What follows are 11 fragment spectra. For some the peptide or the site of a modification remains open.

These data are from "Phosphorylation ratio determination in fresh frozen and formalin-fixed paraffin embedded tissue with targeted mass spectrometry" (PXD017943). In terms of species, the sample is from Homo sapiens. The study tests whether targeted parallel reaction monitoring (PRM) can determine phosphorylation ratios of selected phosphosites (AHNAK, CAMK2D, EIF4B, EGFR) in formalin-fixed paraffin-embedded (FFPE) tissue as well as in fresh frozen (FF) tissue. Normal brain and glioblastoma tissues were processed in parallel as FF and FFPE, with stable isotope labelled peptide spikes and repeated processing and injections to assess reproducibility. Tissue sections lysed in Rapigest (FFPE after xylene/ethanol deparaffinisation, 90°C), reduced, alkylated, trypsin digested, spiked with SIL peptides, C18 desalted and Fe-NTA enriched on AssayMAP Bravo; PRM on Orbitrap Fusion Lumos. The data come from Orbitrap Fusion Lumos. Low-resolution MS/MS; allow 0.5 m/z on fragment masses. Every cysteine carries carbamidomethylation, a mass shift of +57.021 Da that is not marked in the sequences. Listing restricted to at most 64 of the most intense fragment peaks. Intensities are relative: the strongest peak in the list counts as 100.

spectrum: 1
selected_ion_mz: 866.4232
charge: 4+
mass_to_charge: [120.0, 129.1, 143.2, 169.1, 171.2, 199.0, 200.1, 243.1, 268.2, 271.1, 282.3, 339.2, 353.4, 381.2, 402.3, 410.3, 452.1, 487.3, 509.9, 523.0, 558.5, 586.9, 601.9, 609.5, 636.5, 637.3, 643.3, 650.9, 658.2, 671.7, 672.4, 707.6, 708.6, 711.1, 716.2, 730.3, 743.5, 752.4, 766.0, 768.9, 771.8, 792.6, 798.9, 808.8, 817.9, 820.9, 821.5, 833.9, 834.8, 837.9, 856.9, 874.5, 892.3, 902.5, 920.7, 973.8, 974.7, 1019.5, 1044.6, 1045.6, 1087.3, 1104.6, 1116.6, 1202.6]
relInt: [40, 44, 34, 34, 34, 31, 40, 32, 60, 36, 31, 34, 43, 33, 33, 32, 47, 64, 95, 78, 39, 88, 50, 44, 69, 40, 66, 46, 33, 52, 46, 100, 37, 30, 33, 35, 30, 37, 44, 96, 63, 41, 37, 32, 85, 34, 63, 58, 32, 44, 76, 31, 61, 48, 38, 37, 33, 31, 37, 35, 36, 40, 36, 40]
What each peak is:
129.1	a1 or y1-H2O
402.3	b7²⁺
487.3	b9²⁺
586.9	b11²⁺
636.5	b12²⁺
643.3	y7-H3PO4
856.9	b17²⁺
892.3	b18²⁺
902.5	b8
1019.5	y9
1044.6	b10
1116.6	y10
1202.6	y12-H3PO4
Proposed peptides: {"RPPEEPPVAAQVAAQVAAPVALPSPPT(ph)PS(ph)DGGTK": "low, 60%", "RPPEEPPVAAQVAAQVAAPVALPSPPT(ph)PSDGGT(ph)K": "very low, 25%", "RPPEEPPVAAQVAAQVAAPVALPSPPTPS(ph)DGGT(ph)K": "very low, 5%"}
Observed mass: 3461.664 Da

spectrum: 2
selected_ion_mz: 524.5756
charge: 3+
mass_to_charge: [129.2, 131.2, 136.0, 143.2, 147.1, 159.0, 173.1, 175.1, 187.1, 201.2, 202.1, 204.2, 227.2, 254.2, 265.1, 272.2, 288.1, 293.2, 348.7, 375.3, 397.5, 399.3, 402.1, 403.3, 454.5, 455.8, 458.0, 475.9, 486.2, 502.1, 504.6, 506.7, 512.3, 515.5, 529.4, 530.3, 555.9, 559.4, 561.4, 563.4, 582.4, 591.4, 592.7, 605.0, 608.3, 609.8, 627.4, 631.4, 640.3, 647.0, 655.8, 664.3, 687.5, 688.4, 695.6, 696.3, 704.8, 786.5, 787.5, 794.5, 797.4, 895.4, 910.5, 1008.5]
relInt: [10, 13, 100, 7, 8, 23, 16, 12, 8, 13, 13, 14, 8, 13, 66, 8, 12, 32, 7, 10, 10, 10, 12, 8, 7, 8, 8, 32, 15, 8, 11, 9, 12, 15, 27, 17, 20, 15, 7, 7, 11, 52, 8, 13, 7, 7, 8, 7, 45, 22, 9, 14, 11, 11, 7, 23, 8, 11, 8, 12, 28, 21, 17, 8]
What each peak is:
136.0	Imm-Y
175.1	y1
265.1	a2
288.1	y2
293.2	b2
348.7	y6-H3PO4²⁺
375.3	y3
399.3	y7-H3PO4²⁺
455.8	y8-H3PO4²⁺
504.6	y8²⁺
506.7	b9-H2O²⁺
512.3	y9-H3PO4²⁺
555.9	y10-H3PO4²⁺
559.4	y5-H3PO4
561.4	y9²⁺
591.4	y11-H3PO4²⁺
605.0	y10²⁺
631.4	y11-H2O²⁺
640.3	y11²⁺
655.8	y12-H3PO4²⁺
704.8	y12²⁺
794.5	y6
797.4	y7-H3PO4
895.4	y7
910.5	y8-H3PO4
1008.5	y8
Proposed peptides: {"YEASILTHDS(ph)SIR": "high, 98%"}
PTMs: phosphorylation on S10; Elemental formula: C64H103N18O26P; Monoisotopic mass: 1570.7029 Da; Cleavages seen: 10 of 12; Observed mass: 1570.705 Da

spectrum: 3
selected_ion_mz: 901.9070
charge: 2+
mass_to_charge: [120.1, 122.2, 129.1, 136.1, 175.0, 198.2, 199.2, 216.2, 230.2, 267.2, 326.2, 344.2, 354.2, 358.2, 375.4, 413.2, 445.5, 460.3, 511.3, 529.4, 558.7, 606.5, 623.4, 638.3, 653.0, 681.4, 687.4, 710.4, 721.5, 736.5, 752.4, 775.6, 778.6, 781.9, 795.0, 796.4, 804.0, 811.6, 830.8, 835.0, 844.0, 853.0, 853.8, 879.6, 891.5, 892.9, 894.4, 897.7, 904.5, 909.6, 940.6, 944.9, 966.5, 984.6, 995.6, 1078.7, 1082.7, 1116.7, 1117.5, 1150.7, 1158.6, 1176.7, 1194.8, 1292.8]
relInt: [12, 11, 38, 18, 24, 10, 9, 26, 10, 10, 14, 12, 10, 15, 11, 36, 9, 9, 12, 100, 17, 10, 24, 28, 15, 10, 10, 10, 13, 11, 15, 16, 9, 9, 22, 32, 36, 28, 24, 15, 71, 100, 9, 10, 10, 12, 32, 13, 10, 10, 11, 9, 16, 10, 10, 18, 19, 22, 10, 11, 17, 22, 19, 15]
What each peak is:
175.0	y1
198.2	b2-H2O
216.2	b2
326.2	b3-H2O
344.2	b3
375.4	y3
413.2	b4-H3PO4
511.3	b4
529.4	y5
623.4	b6-H3PO4
681.4	y13-H3PO4²⁺
710.4	b7-H3PO4
721.5	b6
796.4	y8-H3PO4
853.0	parent-H3PO4²⁺
891.5	b8-H2O
892.9	parent-H2O²⁺
894.4	y8
984.6	y10-H3PO4
995.6	y9
1194.8	y12-H3PO4
1292.8	y12
Proposed peptides: {"SKQS(ph)PISTPTS(ph)PGSLR": "fairly high, 95%"}
PTMs: phosphorylation on S4 and phosphorylation on S11; Elemental formula: C69H121N21O31P2; Monoisotopic mass: 1801.8013 Da; Cleavages seen: 9 of 15; Observed mass: 1801.799 Da

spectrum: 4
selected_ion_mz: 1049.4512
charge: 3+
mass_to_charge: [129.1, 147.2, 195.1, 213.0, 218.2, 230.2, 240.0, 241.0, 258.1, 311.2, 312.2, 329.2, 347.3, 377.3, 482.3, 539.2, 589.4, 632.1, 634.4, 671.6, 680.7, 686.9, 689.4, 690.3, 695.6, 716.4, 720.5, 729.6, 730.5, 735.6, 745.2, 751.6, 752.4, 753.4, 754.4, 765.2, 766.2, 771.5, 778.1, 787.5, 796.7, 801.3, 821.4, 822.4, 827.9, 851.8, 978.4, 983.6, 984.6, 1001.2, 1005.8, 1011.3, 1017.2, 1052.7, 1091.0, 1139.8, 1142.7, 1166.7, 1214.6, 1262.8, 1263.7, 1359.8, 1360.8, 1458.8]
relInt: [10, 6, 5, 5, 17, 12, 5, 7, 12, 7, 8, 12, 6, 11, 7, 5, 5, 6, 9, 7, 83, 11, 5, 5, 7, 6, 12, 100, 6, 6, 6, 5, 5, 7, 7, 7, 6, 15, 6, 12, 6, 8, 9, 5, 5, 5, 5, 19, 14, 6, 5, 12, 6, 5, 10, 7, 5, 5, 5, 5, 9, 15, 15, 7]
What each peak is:
129.1	y1-H2O
147.2	y1
218.2	y2
230.2	a2
258.1	b2
311.2	b3-H2O
312.2	b3-NH3
329.2	b3
347.3	y3
634.4	y6
680.7	y13-H3PO4²⁺ or y12²⁺
729.6	y13²⁺
765.2	y14²⁺
771.5	y7
796.7	b16-H3PO4²⁺
801.3	b15-H2O²⁺ or b15-NH3²⁺
821.4	y15²⁺
983.6	y9
984.6	y9 isotope
1052.7	y10-H3PO4
1091.0	y20²⁺
1262.8	y12-H3PO4
1263.7	y11
1359.8	y13-H3PO4
1360.8	y26-H3PO4²⁺ or y12
Proposed peptides: {"QEASTGQS(ph)PEDHASLAPPLS(ph)PDHSSLEAK": "low, 40%", "QEAS(ph)TGQSPEDHASLAPPLS(ph)PDHSSLEAK": "low, 40%", "QEAST(ph)GQSPEDHASLAPPLS(ph)PDHSSLEAK": "very low, 15%"}
Observed mass: 3145.332 Da

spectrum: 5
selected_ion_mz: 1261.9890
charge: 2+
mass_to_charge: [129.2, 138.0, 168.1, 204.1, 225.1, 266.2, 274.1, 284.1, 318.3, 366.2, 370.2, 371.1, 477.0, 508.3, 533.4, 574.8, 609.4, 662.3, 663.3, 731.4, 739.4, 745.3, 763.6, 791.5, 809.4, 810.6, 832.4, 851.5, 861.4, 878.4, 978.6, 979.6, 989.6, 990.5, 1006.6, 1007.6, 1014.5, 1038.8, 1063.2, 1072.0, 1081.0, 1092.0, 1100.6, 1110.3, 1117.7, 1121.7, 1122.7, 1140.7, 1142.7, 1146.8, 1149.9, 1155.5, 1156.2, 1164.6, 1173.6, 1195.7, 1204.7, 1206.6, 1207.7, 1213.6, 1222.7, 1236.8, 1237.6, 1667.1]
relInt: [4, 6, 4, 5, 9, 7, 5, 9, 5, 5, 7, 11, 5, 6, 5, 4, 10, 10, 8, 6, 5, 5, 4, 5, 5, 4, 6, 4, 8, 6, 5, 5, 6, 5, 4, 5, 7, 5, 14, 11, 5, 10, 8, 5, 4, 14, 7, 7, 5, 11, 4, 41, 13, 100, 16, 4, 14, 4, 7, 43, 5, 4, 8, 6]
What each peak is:
129.2	y1-H2O
168.1	b2-H2O
266.2	y2-H2O
284.1	y2 or b3-NH3
370.2	b4-H3PO4
371.1	y3
508.3	y4
533.4	b5-H3PO4
609.4	y5
662.3	b6-H3PO4
739.4	y13-H3PO4²⁺
763.6	b7-H3PO4
791.5	y7-H2O
809.4	y7
861.4	b7
878.4	y8-H3PO4
978.6	b9-H3PO4
979.6	y17-H3PO4²⁺
1006.6	y9-H3PO4
1063.2	y18-H3PO4²⁺
1121.7	y10-H3PO4
1122.7	y10-H3PO4 isotope
1206.6	b11-H3PO4
Proposed peptides: {"GKDS(ph)YETSQLDDQS(ph)AETHSHK": "low, 55%", "GKDSYET(ph)SQLDDQS(ph)AETHSHK": "very low, 20%", "GKDSYETS(ph)QLDDQS(ph)AETHSHK": "very low, 10%", "GKDS(ph)YETS(ph)QLDDQSAETHSHK": "very low, 5%"}
Observed mass: 2521.963 Da

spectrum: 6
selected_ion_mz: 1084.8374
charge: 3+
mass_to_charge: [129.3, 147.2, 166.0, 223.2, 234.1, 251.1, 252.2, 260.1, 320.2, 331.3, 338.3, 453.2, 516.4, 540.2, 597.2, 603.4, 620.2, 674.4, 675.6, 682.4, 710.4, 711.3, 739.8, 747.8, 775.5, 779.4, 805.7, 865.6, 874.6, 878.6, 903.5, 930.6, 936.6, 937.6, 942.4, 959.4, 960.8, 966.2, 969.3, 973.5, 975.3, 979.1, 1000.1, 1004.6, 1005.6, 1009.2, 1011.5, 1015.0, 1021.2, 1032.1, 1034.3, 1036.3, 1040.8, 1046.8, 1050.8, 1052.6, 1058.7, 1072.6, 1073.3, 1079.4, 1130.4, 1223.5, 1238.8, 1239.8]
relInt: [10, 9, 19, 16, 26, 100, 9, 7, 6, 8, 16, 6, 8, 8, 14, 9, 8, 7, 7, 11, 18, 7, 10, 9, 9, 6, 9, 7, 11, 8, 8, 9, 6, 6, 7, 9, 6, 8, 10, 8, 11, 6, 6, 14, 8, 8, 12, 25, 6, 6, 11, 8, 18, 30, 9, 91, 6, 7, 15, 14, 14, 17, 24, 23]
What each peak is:
147.2	y1
223.2	a2
251.1	b2
260.1	y2
320.2	b3-H2O
331.3	y3
453.2	b4
516.4	y5
540.2	b5
597.2	b6
603.4	y6
674.4	y7
710.4	b7
711.3	b7 isotope
775.5	y8
779.4	b8-H2O
805.7	y15²⁺
903.5	y9
930.6	y17²⁺
1004.6	y10
1005.6	y10 isotope
1011.5	b10
1036.3	b29³⁺
1052.6	parent-H3PO4³⁺
1072.6	y20-H3PO4²⁺
Proposed peptides: {"LHSDSGISVDS(ph)QSLHDQQPHTQTASGQALK": "low, 60%", "LHSDSGISVDSQS(ph)LHDQQPHTQTASGQALK": "low, 40%"}
Observed mass: 3251.490 Da

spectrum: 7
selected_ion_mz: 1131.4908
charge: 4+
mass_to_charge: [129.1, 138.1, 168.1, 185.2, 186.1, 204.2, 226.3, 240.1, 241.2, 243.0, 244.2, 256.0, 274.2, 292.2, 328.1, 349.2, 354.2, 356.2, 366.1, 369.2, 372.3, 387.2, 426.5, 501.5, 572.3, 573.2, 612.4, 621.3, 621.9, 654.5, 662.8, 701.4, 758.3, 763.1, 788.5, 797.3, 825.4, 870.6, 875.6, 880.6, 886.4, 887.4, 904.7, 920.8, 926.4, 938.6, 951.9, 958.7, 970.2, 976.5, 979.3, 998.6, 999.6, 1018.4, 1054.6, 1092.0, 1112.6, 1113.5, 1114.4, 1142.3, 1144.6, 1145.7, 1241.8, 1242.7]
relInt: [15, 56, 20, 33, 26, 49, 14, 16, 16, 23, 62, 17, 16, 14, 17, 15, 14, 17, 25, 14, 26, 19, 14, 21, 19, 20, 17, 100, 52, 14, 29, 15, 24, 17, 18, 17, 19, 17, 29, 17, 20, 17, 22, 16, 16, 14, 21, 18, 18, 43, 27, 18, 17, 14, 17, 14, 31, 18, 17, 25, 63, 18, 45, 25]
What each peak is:
129.1	y1-H2O
185.2	b2
226.3	y2-H2O
244.2	y2
354.2	y3-H2O or b4-NH3
372.3	y3
501.5	y4
572.3	y5
573.2	y11²⁺
621.3	y12²⁺
701.4	y6
758.3	b7
763.1	b14²⁺
788.5	y7
875.6	y8
886.4	b8
970.2	b18-H3PO4²⁺
976.5	y9
1112.6	b10
1113.5	b10 isotope
1144.6	y11
1145.7	y11 isotope
1241.8	y12
1242.7	y12 isotope
Proposed peptides: {"LAEGEEEKPEPDISS(ph)EESVSTVEEQENETPPATSSEAEQPK": "very low, 25%", "LAEGEEEKPEPDIS(ph)SEESVSTVEEQENETPPATSSEAEQPK": "very low, 20%", "LAEGEEEKPEPDISSEES(ph)VSTVEEQENETPPATSSEAEQPK": "very low, 15%", "LAEGEEEKPEPDISSEESVS(ph)TVEEQENETPPATSSEAEQPK": "very low, 15%"}
Observed mass: 4521.934 Da

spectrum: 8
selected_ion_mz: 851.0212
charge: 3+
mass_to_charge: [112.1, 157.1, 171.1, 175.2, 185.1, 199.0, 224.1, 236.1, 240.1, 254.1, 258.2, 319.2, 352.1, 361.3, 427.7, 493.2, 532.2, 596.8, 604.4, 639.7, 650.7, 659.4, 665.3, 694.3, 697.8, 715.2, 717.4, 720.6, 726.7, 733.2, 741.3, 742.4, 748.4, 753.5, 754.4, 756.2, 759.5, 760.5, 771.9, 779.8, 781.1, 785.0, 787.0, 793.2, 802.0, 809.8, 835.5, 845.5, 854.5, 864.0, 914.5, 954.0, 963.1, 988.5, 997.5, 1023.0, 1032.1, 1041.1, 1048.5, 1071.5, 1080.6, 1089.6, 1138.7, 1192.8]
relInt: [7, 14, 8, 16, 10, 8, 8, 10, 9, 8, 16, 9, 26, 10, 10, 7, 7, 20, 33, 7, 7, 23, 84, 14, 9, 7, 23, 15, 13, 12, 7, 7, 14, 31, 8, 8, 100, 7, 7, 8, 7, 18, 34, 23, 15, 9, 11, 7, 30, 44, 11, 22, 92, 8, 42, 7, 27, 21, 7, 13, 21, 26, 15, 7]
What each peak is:
157.1	b2-H2O or y1-H2O
175.2	y1 or b2
258.2	b3-H2O
361.3	y3
596.8	y11²⁺
604.4	y5
697.8	y13²⁺
717.4	y6
741.3	y14²⁺
759.5	y22³⁺
771.9	b17-H2O²⁺
781.1	b17²⁺
785.0	y15²⁺
793.2	y23³⁺ or b24³⁺
835.5	y16²⁺
854.5	y7
864.0	y17²⁺
914.5	y18²⁺
954.0	b21-H3PO4²⁺ or y19-H2O²⁺
963.1	y19²⁺
997.5	y20-H3PO4²⁺
1041.1	y21-H3PO4²⁺
1048.5	y9
1089.6	y22-H3PO4²⁺
1138.7	y22²⁺
1192.8	y11
Proposed peptides: {"SSTPSS(ph)PTGTSSSDSGGHHIGWGER": "medium, 75%", "SS(ph)TPSSPTGTSSSDSGGHHIGWGER": "very low, 10%", "S(ph)STPSSPTGTSSSDSGGHHIGWGER": "very low, 5%"}
Observed mass: 2550.042 Da

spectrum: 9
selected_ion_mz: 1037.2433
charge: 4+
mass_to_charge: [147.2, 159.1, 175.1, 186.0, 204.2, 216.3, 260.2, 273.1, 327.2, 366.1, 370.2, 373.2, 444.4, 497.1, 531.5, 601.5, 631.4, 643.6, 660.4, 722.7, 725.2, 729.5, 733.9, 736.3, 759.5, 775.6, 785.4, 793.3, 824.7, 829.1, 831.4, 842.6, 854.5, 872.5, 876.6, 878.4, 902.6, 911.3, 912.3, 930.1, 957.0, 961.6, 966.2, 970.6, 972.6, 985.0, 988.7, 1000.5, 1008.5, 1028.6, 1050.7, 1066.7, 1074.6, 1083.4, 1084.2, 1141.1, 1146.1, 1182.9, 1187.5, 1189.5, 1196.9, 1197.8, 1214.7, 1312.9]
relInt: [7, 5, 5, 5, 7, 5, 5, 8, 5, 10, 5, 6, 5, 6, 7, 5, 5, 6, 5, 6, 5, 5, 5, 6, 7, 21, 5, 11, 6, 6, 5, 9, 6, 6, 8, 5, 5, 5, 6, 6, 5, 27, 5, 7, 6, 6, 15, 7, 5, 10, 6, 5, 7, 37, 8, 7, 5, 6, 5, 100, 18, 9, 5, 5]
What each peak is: -
Proposed peptides: none found
Observed mass: 4144.944 Da

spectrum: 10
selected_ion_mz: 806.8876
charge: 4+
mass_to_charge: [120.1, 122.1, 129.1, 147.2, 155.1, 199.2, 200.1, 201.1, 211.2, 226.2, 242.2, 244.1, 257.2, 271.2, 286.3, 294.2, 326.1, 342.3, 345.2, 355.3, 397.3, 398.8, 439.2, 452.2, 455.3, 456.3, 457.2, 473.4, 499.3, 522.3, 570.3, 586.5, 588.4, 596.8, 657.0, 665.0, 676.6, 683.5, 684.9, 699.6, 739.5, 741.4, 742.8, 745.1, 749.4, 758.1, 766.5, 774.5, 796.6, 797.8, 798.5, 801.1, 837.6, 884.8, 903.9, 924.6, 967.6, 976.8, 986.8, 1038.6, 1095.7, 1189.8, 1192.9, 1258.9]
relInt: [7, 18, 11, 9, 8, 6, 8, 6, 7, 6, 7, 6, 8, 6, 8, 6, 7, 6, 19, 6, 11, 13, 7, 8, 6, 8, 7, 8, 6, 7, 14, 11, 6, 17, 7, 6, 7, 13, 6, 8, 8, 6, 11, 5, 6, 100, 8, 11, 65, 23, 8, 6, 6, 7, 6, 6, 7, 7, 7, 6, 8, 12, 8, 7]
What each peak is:
129.1	b2
147.2	y1
200.1	b3
271.2	b4
342.3	b5
345.2	y3
398.8	y7²⁺
439.2	b6-H2O
455.3	y4-H2O
456.3	y4-NH3
473.4	y4
570.3	b7
586.5	y5
596.8	y12²⁺
683.5	b8
699.6	y6
774.5	y16-H3PO4²⁺
796.6	y7
924.6	y8
1038.6	y10
1095.7	y11
1192.9	y12
Proposed peptides: {"GAAAADLLSSSPESQHGGTQS(ph)PGGGQPLLQPTK": "low, 40%", "GAAAADLLSSS(ph)PESQHGGTQSPGGGQPLLQPTK": "very low, 30%", "GAAAADLLSSSPESQHGGT(ph)QSPGGGQPLLQPTK": "very low, 10%", "GAAAADLLSSSPES(ph)QHGGTQSPGGGQPLLQPTK": "very low, 10%"}
Observed mass: 3223.521 Da

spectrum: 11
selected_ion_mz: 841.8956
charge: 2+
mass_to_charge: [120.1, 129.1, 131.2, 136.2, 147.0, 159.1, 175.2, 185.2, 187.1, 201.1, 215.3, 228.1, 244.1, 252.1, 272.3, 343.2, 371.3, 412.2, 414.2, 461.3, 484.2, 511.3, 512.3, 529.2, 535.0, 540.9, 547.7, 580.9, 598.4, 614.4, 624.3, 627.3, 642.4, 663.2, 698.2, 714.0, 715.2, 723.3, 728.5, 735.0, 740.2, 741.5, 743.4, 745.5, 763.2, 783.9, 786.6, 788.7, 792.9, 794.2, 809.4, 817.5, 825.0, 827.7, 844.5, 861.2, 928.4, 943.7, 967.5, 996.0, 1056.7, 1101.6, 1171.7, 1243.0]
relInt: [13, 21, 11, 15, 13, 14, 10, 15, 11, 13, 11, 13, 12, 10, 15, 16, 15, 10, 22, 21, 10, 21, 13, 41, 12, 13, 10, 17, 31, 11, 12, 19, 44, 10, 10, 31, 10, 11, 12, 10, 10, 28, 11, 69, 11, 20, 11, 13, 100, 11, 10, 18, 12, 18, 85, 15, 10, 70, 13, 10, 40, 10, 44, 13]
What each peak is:
120.1	Imm-F
131.2	a2
147.0	y1
159.1	b2
228.1	b3-H3PO4
343.2	b4-H3PO4
414.2	b5-H3PO4
461.3	y4
484.2	a5
529.2	b6-H3PO4 or y9²⁺
598.4	y5
627.3	b6
642.4	b7-H3PO4
714.0	y13-H3PO4²⁺
728.5	y6-NH3
740.2	b7
741.5	b8-H3PO4
745.5	y6
763.2	y13²⁺
792.9	parent-H3PO4²⁺
844.5	y7
943.7	y8
1056.7	y9
1171.7	y10
Proposed peptides: {"TGS(ph)DADLVVFHNSLK": "high, 98%"}
PTMs: phosphorylation on S3; Elemental formula: C70H112N19O27P; Monoisotopic mass: 1681.7713 Da; Cleavages seen: 9 of 14; Observed mass: 1681.777 Da